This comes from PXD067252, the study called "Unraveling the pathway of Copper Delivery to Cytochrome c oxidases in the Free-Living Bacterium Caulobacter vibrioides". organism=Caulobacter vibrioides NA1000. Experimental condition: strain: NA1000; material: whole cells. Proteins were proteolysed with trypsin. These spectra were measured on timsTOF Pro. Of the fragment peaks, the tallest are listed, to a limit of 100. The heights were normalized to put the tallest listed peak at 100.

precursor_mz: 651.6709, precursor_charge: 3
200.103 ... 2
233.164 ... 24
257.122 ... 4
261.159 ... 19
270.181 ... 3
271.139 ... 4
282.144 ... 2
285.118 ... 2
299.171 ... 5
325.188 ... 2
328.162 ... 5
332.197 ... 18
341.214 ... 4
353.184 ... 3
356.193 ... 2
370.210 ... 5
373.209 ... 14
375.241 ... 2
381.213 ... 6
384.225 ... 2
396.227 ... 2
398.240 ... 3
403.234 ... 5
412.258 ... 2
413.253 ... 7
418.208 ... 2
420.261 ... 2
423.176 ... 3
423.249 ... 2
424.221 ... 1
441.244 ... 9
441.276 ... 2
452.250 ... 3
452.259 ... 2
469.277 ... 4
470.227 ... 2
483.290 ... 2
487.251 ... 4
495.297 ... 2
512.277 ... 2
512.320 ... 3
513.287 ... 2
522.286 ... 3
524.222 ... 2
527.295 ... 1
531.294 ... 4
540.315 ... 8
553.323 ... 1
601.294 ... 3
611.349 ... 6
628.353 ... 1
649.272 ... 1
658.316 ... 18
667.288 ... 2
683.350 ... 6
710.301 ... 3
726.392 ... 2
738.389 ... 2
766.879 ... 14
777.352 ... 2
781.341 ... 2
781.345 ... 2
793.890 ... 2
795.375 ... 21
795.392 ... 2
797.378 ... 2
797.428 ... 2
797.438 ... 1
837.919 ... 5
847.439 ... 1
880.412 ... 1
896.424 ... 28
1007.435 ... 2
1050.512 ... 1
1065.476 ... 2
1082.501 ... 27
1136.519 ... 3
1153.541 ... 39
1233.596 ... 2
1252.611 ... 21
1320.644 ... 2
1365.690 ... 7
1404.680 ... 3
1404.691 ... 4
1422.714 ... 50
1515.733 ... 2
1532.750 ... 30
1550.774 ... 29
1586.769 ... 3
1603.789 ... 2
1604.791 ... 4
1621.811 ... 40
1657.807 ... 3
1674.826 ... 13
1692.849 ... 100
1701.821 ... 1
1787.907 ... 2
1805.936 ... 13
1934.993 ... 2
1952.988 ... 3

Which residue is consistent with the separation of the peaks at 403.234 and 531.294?
The spacing comes out at 128.060. That corresponds to glutamine (Q), residue mass 128.059.

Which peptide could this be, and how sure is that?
{"FLAAQGLVAWTHGNNPEK": "99%"}

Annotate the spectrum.
1692.85 y16
1422.71 y13
1621.81 y15
1153.54 y10
1532.75 y14-H2O
1550.77 y14
896.42 y8
1082.50 y9
233.16 a2
1252.61 y11
795.38 y7
261.16 b2
332.20 b3
658.32 y6
766.88 y14-H2O 2+
373.21 y3
1805.94 y17
1674.83 y16-H2O
1365.69 y12
683.35 y12 2+
837.92 y16-H2O 2+
328.16 int(AAQG)
370.21 int(AQGL)
403.23 b4
299.17 int(QGL)
1604.79 y15-NH3
257.12 int(AQG)
271.14 int(AAQ)
487.25 y4
531.29 b5
1136.52 y10-NH3
1952.99 prec
270.18 int(GLV)
601.29 y5
423.18 int(HGNN)
398.24 int(QGLV)
384.23 int(LAAQ)
1787.91 y17-H2O
375.24 a4
1065.48 y9-NH3
200.10 int(AQ)
513.29 b5-H2O
470.23 y4-NH3
1603.79 y15-H2O

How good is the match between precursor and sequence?
Computed m/z 651.6708, giving +0.2 ppm error.

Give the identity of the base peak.
m/z 1692.849 is labelled y16, which refers to the last 16 residues (AAQGLVAWTHGNNPEK), charge 1+.